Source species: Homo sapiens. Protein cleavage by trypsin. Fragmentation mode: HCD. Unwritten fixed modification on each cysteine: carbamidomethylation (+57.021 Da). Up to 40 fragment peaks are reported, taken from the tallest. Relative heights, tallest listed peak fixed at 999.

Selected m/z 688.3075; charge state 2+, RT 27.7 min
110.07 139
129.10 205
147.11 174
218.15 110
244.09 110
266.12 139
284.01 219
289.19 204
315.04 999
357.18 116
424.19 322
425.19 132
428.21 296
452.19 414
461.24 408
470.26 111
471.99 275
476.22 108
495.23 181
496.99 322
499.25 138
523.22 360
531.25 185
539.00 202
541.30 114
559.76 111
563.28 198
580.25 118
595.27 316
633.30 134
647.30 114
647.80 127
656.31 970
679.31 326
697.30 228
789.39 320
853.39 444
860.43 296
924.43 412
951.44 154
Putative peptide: ADAGHAGVSANMM(+15.99)K (prob. 60%); alternatively ADAGHAGVSANM(+15.99)MK (prob. 35%)
Positional isomers that this scan does not fully resolve.
From protein: Spindlin-1 (SPIN1, Q9Y657); Residues: 15-28; Organism: Homo sapiens
Peak identities (best match):
656.31	parent-CH4SO^2+
853.39	y8
452.19	b5
924.43	y9
523.22	b6
679.31	b8
424.19	a5
789.39	y8-CH4SO
595.27	y12^2+
860.43	y9-CH4SO
697.30	y6
129.10	y1-H2O
563.28	y12-CH4SO^2+
531.25	y10^2+
495.23	a6
147.11	y1
951.44	b11
266.12	internal-AGH
110.07	imm. H
499.25	y10-CH4SO^2+
633.30	y6-CH4SO
425.19	y3
580.25	b7
559.76	y11^2+
244.09	internal-DAG
476.22	b11^2+